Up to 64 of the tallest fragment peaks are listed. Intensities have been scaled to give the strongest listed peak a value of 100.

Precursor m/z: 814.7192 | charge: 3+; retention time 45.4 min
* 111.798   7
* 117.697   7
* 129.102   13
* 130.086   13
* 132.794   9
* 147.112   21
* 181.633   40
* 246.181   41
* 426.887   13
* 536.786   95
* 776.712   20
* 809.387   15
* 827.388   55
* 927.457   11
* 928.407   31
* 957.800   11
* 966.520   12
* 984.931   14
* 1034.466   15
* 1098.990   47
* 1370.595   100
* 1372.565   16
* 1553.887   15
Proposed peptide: DRDANIQDVNNDPRDTEVEVK
Confidence: strong, 90%
Not ruled out: nothing close
Theoretical neutral mass: 2441.1419 Da; Precursor error: -2.5 ppm; Bonds covered: 6 of 20; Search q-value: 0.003
Assignments: 129.102 [y1-H2O] | 130.086 [y1-NH3] | 147.112 [y1] | 246.181 [y2] | 536.786 [y9++] | 927.457 [y16-NH3++] | 928.407 [b8] | 984.931 [b17++] | 1034.466 [b18++] | 1098.990 [b19++] | 1370.595 [b12]

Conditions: Sample species: Arabidopsis thaliana. The sample: genotype: DCS1 overexpression (YFP tag); treatment: immunoprecipitation bait DCS1 (YFP tag). The protease here was trypsin. MS2 spectra: HCD, acquired on Orbitrap Fusion.